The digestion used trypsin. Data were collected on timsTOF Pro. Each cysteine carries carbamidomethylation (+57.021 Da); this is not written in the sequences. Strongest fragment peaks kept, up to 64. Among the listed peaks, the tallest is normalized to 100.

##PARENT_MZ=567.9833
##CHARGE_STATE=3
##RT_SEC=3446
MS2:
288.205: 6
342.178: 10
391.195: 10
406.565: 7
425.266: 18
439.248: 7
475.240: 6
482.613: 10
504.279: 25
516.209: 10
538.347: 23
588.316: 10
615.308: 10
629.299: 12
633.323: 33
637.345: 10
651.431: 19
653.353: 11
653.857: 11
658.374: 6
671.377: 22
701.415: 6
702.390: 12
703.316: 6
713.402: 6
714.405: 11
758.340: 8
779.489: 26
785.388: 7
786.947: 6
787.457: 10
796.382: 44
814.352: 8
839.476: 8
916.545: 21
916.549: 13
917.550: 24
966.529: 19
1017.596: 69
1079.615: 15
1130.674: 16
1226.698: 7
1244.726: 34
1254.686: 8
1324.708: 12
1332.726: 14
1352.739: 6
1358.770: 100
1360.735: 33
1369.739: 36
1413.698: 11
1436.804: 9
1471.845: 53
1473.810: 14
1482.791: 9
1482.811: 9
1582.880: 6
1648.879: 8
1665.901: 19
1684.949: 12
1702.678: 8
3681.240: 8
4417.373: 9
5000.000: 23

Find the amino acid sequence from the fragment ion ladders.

The precursor appears at m/z 567.9833 with charge 3+; its neutral mass is 1700.928 Da.

The y ions, taken from the C-terminus, build up from water plus a proton (19.018):
y2 288.205: +269.187 = a gap that fits L/I + R (order open)
y3 425.266: +137.061 = H
y4 538.347: +113.081 = L/I
y5 651.431: +113.084 = L/I
y6 779.489: +128.058 = Q
y7 916.549: +137.060 = H
y8 1017.596: +101.047 = T
y9 1130.674: +113.078 = L/I
y10 1244.726: +114.052 = N
y11 1358.770: +114.044 = N
y12 1471.845: +113.075 = L/I
End of the y ladder to MH+: 230.09 = a gap that fits E + T, or M + V (order open)

That gives [230.09 Da]LNNLTHQLLH[269.187 Da]; these steps do not settle the rest. L is written for L/I.

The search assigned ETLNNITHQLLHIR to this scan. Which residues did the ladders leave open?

230.09 = ET (calculated 230.090)
269.187 = IR (calculated 269.185)
The peptide's calculated mass is 1700.932 Da.

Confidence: very strong
Interpreted peaks:
mz,ion
1358.77,y11+
1017.60,y8+
1471.85,y12+
1244.73,y10+
779.49,y6+
538.35,y4+
671.38,y11-NH3++
651.43,y5+
425.27,y3+
1130.67,y9+
916.55,y7+
342.18,internal LNN
786.95,y13++
288.21,y2+